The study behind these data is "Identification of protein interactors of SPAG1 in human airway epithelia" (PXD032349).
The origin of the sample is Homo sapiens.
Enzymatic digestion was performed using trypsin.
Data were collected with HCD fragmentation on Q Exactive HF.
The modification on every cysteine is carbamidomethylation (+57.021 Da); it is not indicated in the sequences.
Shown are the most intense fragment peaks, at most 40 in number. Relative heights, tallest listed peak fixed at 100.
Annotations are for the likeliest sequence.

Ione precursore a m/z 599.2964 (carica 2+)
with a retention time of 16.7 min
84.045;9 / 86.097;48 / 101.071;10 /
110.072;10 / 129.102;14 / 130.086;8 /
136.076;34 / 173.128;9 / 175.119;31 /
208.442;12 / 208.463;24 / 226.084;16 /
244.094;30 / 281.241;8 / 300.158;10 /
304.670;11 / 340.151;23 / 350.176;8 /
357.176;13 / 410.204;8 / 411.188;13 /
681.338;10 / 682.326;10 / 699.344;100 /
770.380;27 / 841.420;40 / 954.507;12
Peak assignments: y1 +R 175.119; y6 699.344; y6²⁺ 350.176; y7 +A 770.380; y8 +A 841.420; y9 +L 954.507; b2 +QD 244.094; b3 +L 357.176; y6-H2O 681.338; y6-NH3 682.326; b2-H2O 226.084; b3-NH3 340.151; b4-H2O 410.204; b4-NH3 411.188; a1 101.071; int DLA 300.158; imm(Q-NH3) 84.045; imm(L/I) 86.097
Candidates, best first:
1. QDLAAPPQSDR (secure)
Mods: none
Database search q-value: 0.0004
Source protein: Radial spoke head protein 4 homolog A (RSPH4A, Q5TD94)
Residues: 102-112
Protein's organism: Homo sapiens
Precursor neutral mass: 1196.578 Da